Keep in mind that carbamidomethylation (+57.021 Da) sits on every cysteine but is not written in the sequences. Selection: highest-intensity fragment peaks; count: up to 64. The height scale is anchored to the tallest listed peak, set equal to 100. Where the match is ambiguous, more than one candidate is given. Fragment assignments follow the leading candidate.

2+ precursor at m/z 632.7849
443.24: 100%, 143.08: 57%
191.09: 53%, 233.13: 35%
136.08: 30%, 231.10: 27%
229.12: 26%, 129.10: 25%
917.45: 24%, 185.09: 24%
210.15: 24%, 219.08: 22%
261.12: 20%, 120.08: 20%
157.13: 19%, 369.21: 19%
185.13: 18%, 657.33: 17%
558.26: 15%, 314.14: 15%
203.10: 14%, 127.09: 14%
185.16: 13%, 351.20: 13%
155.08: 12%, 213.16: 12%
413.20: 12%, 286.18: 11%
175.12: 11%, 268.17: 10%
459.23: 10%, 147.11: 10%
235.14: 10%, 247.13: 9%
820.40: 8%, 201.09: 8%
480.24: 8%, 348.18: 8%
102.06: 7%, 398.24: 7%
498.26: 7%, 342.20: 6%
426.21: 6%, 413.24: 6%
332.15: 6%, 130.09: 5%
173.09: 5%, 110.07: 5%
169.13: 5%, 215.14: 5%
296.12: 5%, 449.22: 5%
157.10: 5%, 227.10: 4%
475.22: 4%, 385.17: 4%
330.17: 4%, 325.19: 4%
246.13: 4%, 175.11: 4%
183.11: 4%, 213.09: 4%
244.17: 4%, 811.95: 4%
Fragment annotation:
175.12: y1 +R
443.24: y4 +PNG
558.26: y5 +D
657.33: y6 +V
820.40: y7 +Y
917.45: y8 +P
459.23: y8^2
219.08: b2 +SM
426.21: y4-NH3
191.09: a2
475.22: internal-PYVD
102.06: imm(E)
136.08: imm(Y)
Top hit: SMEPYVDPNGR
Chance of being right: 0.99
Modifications: none
Chemical formula: C53H81N15O19S
Precursor mass error: -0.1 ppm
Share of listed intensity explained: 34%
Backbone bonds with an ion: 7 of 10
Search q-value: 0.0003
Precursor neutral mass: 1263.555 Da
Order not shown by the fragments: S1-M2, P8-G10

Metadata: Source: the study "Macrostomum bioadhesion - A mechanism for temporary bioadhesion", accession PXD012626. Sample source (organism): Macrostomum lignano. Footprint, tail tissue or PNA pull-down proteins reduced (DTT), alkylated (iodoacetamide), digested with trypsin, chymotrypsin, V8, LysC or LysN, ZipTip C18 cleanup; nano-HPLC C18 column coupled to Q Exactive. Conditions of this sample: strain: DV1. Protease: trypsin. Fragmentation was carried out by HCD, with Q Exactive as the instrument.